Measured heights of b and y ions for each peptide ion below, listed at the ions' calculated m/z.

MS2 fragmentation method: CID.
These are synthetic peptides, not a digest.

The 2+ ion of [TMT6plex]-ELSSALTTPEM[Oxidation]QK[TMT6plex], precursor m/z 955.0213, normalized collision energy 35
	{359.213, 12} [b1]
	{376.276, 10} [y1]
	{472.297, 15} [b2]
	{504.334, 2} [y2]
	{540.284, 3} [y7 2+]
	{559.329, 16} [b3]
	{632.344, 2} [y9 2+]
	{646.361, 8} [b4]
	{651.370, 7} [y3]
	{717.398, 49} [b5]
	{780.412, 5} [y4]
	{830.482, 52} [b6]
	{877.465, 100} [y5]
	{931.530, 37} [b7]
	{978.513, 18} [y6]
	{1032.578, 24} [b8]
	{1079.560, 42} [y7]
	{1129.630, 13} [b9]
	{1192.645, 10} [y8]
	{1258.673, 11} [b10]
	{1263.682, 6} [y9]
	{1350.714, 3} [y10]
	{1405.708, 2} [b11]
	{1437.746, 6} [y11]
	{1533.767, 7} [b12]
	{1550.830, 3} [y12]

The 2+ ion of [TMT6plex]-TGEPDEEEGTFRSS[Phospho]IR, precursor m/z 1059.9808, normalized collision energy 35
	{331.218, 2} [b1]
	{388.239, 3} [b2]
	{517.282, 41} [b3]
	{542.233, 1} [y4]
	{566.761, 3} [y9 2+]
	{614.335, 2} [b4]
	{631.282, 2} [y10 2+]
	{698.335, 2} [y5]
	{729.362, 100} [b5]
	{753.317, 11} [y12 2+]
	{789.368, 4} [b12 2+]
	{801.843, 1} [y13 2+]
	{832.884, 3} [b13 2+]
	{845.403, 5} [y6]
	{858.404, 21} [b6]
	{894.875, 3} [y15 2+]
	{916.383, 3} [b14 2+]
	{946.451, 4} [y7]
	{972.925, 9} [b15 2+]
	{987.447, 32} [b7]
	{1003.472, 71} [y8]
	{1116.489, 32} [b8]
	{1132.515, 6} [y9]
	{1173.511, 2} [b9]
	{1261.557, 5} [y10]
	{1274.559, 13} [b10]
	{1390.600, 27} [y11]
	{1421.627, 2} [b11]
	{1505.627, 8} [y12]
	{1577.728, 6} [b12]
	{1602.680, 15} [y13]
	{1664.760, 1} [b13]
	{1788.744, 2} [y15]
	{1831.759, 1} [b14]
	{1944.843, 2} [b15]

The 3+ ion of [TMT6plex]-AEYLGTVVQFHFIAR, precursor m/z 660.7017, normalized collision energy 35
	{246.156, 8} [y2]
	{253.658, 1} [y4 2+]
	{301.207, 3} [b1]
	{322.187, 15} [y5 2+]
	{359.240, 13} [y3]
	{395.722, 17} [y6 2+]
	{430.250, 8} [b2]
	{459.751, 26} [y7 2+]
	{506.309, 60} [y4]
	{509.285, 25} [y8 2+]
	{558.819, 10} [y9 2+]
	{593.313, 32} [b3]
	{609.343, 6} [y10 2+]
	{637.854, 6} [y11 2+]
	{643.367, 87} [y5]
	{706.397, 31} [b4]
	{737.898, 39} [b11 2+]
	{763.419, 31} [b5]
	{775.928, 5} [y13 2+]
	{790.436, 100} [y6]
	{811.432, 34} [b12 2+]
	{840.449, 3} [y14 2+]
	{864.466, 60} [b6]
	{867.974, 31} [b13 2+]
	{903.493, 37} [b14 2+]
	{918.494, 99} [y7]
	{963.535, 57} [b7]
	{1017.563, 55} [y8]
	{1062.603, 27} [b8]
	{1116.631, 5} [y9]
	{1190.662, 13} [b9]
	{1217.679, 1} [y10]
	{1274.700, 2} [y11]
	{1337.730, 10} [b10]

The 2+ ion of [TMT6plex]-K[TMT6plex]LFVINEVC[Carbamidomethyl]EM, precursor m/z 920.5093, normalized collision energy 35
	{439.132, 9} [y3]
	{530.370, 11} [b5 2+]
	{538.200, 2} [y4]
	{587.428, 38} [b1]
	{651.913, 73} [b7 2+]
	{700.512, 12} [b2]
	{701.447, 74} [b8 2+]
	{781.286, 37} [y6]
	{845.984, 100} [b10 2+]
	{847.581, 18} [b3]
	{894.370, 2} [y7]
	{946.649, 23} [b4]
	{1059.733, 27} [b5]
	{1173.776, 9} [b6]
	{1302.819, 16} [b7]
	{1401.887, 26} [b8]
	{1561.918, 2} [b9]

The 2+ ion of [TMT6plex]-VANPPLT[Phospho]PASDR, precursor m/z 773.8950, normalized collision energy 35
	{290.146, 1} [y2]
	{329.239, 6} [b1]
	{377.178, 7} [y3]
	{400.276, 9} [b2]
	{448.215, 2} [y4]
	{468.713, 2} [y8 2+]
	{514.319, 33} [b3]
	{517.239, 2} [y9 2+]
	{545.268, 100} [y5]
	{574.261, 2} [y10 2+]
	{609.779, 2} [y11 2+]
	{611.371, 4} [b4]
	{708.424, 6} [b5]
	{726.282, 10} [y6]
	{821.508, 6} [b6]
	{839.366, 3} [y7]
	{936.419, 9} [y8]
	{1002.522, 1} [b7]
	{1033.471, 15} [y9]
	{1099.575, 3} [b8]
	{1147.514, 2} [y10]
	{1170.612, 10} [b9]
	{1218.551, 4} [y11]
	{1372.671, 5} [b11]

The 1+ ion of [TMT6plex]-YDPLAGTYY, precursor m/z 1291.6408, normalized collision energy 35
	{393.234, 6} [b1]
	{508.260, 100} [b2]
	{605.313, 4} [b3]
	{718.397, 22} [b4]
	{784.388, 9} [y7]
	{789.434, 27} [b5]
	{846.456, 12} [b6]
	{899.415, 1} [y8]
	{947.504, 14} [b7]
	{1110.567, 14} [b8]

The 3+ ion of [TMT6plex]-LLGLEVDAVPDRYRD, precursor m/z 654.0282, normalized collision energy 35
	{305.159, 20} [y4 2+]
	{343.254, 6} [b1]
	{411.199, 12} [y6 2+]
	{453.209, 2} [y3]
	{456.338, 5} [b2]
	{460.733, 2} [y7 2+]
	{496.251, 100} [y8 2+]
	{513.360, 6} [b3]
	{553.765, 3} [y9 2+]
	{603.299, 19} [y10 2+]
	{609.310, 19} [y4]
	{626.444, 21} [b4]
	{724.337, 3} [y5]
	{752.873, 8} [y13 2+]
	{754.438, 4} [b12 2+]
	{755.486, 27} [b5]
	{809.415, 12} [y14 2+]
	{821.390, 5} [y6]
	{835.969, 2} [b13 2+]
	{854.555, 4} [b6]
	{969.582, 42} [b7]
	{991.496, 2} [y8]
	{1040.619, 7} [b8]
	{1139.687, 4} [b9]
	{1351.767, 4} [b11]

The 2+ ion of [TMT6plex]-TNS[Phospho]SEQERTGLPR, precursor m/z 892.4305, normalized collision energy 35
	{272.172, 7} [y2]
	{331.218, 4} [b1]
	{385.256, 2} [y3]
	{414.738, 2} [y7 2+]
	{442.277, 10} [y4]
	{445.261, 6} [b2]
	{543.325, 10} [y5]
	{586.805, 2} [y10 2+]
	{612.259, 4} [b3]
	{621.272, 10} [b8 2+]
	{670.304, 4} [y11 2+]
	{671.796, 4} [b9 2+]
	{699.426, 28} [y6]
	{700.306, 19} [b10 2+]
	{727.325, 9} [y12 2+]
	{756.848, 16} [b11 2+]
	{805.375, 17} [b12 2+]
	{828.469, 100} [y7]
	{956.527, 21} [y8]
	{1085.570, 16} [y9]
	{1172.602, 16} [y10]
	{1241.536, 6} [b8]
	{1339.600, 3} [y11]
	{1342.584, 2} [b9]
	{1399.605, 2} [b10]
	{1512.689, 10} [b11]
	{1609.742, 8} [b12]

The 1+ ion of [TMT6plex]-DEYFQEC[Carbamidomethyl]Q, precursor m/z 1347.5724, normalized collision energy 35
	{474.240, 22} [b2]
	{637.303, 40} [b3]
	{784.371, 47} [b4]
	{912.430, 74} [b5]
	{1041.473, 100} [b6]
	{1201.503, 52} [b7]

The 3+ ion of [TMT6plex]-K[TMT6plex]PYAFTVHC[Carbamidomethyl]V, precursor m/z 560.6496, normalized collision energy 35
	{278.117, 27} [y2]
	{294.218, 12} [b1 2+]
	{342.744, 1} [b2 2+]
	{415.176, 17} [y3]
	{417.202, 4} [y7 2+]
	{424.276, 4} [b3 2+]
	{459.794, 10} [b4 2+]
	{498.734, 4} [y8 2+]
	{514.244, 8} [y4]
	{533.328, 17} [b5 2+]
	{547.260, 12} [y9 2+]
	{583.852, 46} [b6 2+]
	{587.428, 9} [b1]
	{615.292, 3} [y5]
	{633.387, 100} [b7 2+]
	{684.481, 2} [b2]
	{701.916, 65} [b8 2+]
	{762.360, 31} [y6]
	{781.931, 5} [b9 2+]
	{833.397, 2} [y7]
	{918.581, 1} [b4]
	{1093.514, 4} [y9]
	{1166.697, 2} [b6]
	{1265.766, 9} [b7]

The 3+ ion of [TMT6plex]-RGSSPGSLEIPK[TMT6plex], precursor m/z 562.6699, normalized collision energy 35
	{473.328, 100} [y2]
	{486.800, 15} [y7 2+]
	{550.799, 48} [b9 2+]
	{586.413, 10} [y3]
	{607.341, 60} [b10 2+]
	{655.867, 2} [b11 2+]
	{715.455, 6} [y4]
	{858.463, 2} [b7]
	{971.547, 2} [b8]
	{1100.590, 7} [b9]
	{1213.674, 2} [b10]

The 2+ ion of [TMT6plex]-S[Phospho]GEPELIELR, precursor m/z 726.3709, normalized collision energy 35
	{288.203, 43} [y2]
	{386.732, 5} [y6 2+]
	{397.169, 17} [b1]
	{417.246, 19} [y3]
	{435.258, 3} [y7 2+]
	{454.190, 4} [b2]
	{499.779, 5} [y8 2+]
	{528.290, 7} [y9 2+]
	{530.330, 12} [y4]
	{583.233, 62} [b3]
	{643.414, 33} [y5]
	{680.285, 20} [b4]
	{772.456, 4} [y6]
	{809.328, 16} [b5]
	{869.509, 100} [y7]
	{922.412, 14} [b6]
	{998.552, 13} [y8]
	{1035.496, 10} [b7]
	{1055.573, 30} [y9]
	{1164.539, 22} [b8]
	{1277.623, 16} [b9]

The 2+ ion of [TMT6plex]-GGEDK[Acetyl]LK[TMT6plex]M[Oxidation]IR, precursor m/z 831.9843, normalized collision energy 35
	{287.192, 1} [b1]
	{288.203, 3} [y2]
	{344.213, 3} [b2]
	{435.238, 2} [y3]
	{473.256, 17} [b3]
	{538.347, 29} [y6 2+]
	{588.283, 100} [b4]
	{595.860, 12} [y7 2+]
	{614.869, 6} [b7 2+]
	{660.381, 4} [y8 2+]
	{688.892, 6} [y9 2+]
	{744.928, 11} [b9 2+]
	{758.388, 9} [b5]
	{792.496, 10} [y4]
	{871.472, 6} [b6]
	{905.580, 4} [y5]
	{1075.686, 57} [y6]
	{1190.713, 11} [y7]
	{1228.730, 8} [b7]
	{1375.766, 2} [b8]
	{1376.777, 2} [y9]
	{1488.850, 13} [b9]

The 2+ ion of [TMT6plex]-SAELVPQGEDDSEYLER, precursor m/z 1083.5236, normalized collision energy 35
	{317.202, 2} [b1]
	{388.239, 4} [b2]
	{517.282, 37} [b3]
	{580.309, 7} [y4]
	{630.366, 52} [b4]
	{719.310, 1} [y12 2+]
	{729.434, 61} [b5]
	{796.384, 29} [y6]
	{911.411, 20} [y7]
	{954.546, 3} [b7]
	{1026.438, 4} [y8]
	{1140.610, 1} [b9]
	{1155.480, 2} [y9]
	{1212.501, 6} [y10]
	{1255.637, 8} [b10]
	{1340.560, 1} [y11]
	{1370.664, 13} [b11]
	{1437.613, 100} [y12]
	{1536.681, 8} [y13]
	{1586.738, 3} [b13]
	{1649.765, 5} [y14]
	{1778.808, 1} [y15]
	{1849.845, 1} [y16]
	{1991.928, 2} [b16]